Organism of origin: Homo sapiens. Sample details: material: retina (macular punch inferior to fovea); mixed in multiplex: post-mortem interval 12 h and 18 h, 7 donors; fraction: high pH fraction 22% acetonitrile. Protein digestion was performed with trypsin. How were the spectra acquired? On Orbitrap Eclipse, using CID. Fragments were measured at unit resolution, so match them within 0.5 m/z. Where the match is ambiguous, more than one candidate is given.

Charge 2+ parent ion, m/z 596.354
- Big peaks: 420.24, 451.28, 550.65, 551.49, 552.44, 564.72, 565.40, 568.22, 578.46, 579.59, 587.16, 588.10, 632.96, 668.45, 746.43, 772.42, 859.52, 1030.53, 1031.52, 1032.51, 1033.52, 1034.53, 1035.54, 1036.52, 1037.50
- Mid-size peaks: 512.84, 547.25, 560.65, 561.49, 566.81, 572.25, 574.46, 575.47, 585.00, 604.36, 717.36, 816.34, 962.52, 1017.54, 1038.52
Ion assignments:
- 717.36: y(7)
- 604.36: b(3) +[+304.2071]-GIE
- 746.43: b(5) +AA
- 859.52: b(6) +L
- 1017.54: b(8) +GT
- 587.16: precursor-H2O 2+
Putative IDs: {"[+304.2071]-GIEAALGTR": 0.90}
Modified residues: a TMTpro tag on the N-terminus
Calculated mass: 1190.6944 Da
Matched intensity: 10%
Bond coverage: 5 of 8
Protein match: AarF domain-containing protein kinase 1 (ADCK1, Q86TW2)
Organism: Homo sapiens
Order taken from the database: G1-I2, G7-T8